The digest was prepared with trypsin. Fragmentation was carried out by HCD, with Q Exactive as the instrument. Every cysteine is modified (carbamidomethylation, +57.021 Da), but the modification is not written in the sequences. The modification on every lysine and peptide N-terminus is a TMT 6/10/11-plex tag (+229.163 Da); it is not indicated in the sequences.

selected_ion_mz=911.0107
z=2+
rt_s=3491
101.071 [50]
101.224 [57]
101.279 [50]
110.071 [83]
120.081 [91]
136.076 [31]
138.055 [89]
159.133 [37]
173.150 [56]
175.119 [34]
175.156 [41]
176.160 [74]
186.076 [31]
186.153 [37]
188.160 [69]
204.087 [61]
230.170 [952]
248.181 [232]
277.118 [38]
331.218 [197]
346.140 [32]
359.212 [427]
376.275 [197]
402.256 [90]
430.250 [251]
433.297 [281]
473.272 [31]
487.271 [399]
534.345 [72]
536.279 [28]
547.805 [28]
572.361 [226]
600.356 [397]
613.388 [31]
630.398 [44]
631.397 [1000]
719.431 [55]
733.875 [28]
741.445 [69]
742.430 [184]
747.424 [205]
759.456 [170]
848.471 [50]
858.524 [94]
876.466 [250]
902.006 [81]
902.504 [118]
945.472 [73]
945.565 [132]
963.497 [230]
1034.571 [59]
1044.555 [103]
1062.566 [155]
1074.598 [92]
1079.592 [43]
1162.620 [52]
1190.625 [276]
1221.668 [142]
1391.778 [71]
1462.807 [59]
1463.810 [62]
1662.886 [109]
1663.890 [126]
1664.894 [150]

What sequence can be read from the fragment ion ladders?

Charge 2+ and m/z 911.0107 put the neutral mass of the precursor at 1820.007 Da.

y ladder, starting at 19.018 for water plus a proton, read from the C-terminus:
y1 376.275: +357.257 = K(+229.16)
y2 433.297: +57.022 = G
y3 534.345: +101.048 = T
y4 631.397: +97.052 = P
y5 759.456: +128.059 = Q
y6 858.524: +99.068 = V
y7 945.565: +87.041 = S
y8 1074.598: +129.033 = E
y9 1221.668: +147.070 = F
y11 1391.778: +170.110 = a gap, perhaps A + V, or G + L/I
y12 1462.807: +71.029 = A
Last y -> MH+ (whole peptide): 358.21 = E with the terminal +229.16

b ladder (N-terminus first), start = proton (1.007):
b1 359.212: +358.205 = E with the terminal +229.16
b2 430.250: +71.038 = A
b3 487.271: +57.021 = G
b4 600.356: +113.085 = L/I
b5 747.424: +147.068 = F
b6 876.466: +129.042 = E
b7 963.497: +87.031 = S
b8 1062.566: +99.069 = V
b9 1190.625: +128.059 = Q

The match is EAGIFESVQPTGK (calculated mass 1820.009 Da). Note that the steps do not separate L from I.

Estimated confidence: 0.99
Fragment assignments: 376.275 = y1+ +K; 433.297 = y2+ +G; 534.345 = y3+ +T; 631.397 = y4+ +P; 759.456 = y5+ +Q; 858.524 = y6+ +V; 945.565 = y7+ +S; 1074.598 = y8+ +E; 1221.668 = y9+ +F; 1391.778 = y11+ +GI; 1462.807 = y12+ +A; 359.212 = b1+ +E; 430.250 = b2+ +A; 487.271 = b3+ +G; 600.356 = b4+ +I; 747.424 = b5+ +F; 876.466 = b6+ +E; 963.497 = b7+ +S; 1062.566 = b8+ +V; 1190.625 = b9+ +Q; 613.388 = y4-H2O+; 741.445 = y5-H2O+; 742.430 = y5-NH3+; 1044.555 = b8-H2O+; 331.218 = a1+; 402.256 = a2+; 572.361 = a4+; 719.431 = a5+; 848.471 = a6+; 1034.571 = a8+; 902.006 = parent-H2O++; 902.504 = parent-NH3++; 277.118 = int FE; 101.071 = immonium Q; 120.081 = immonium F; 230.170 = tag ion; 1463.810 = y12+ M+1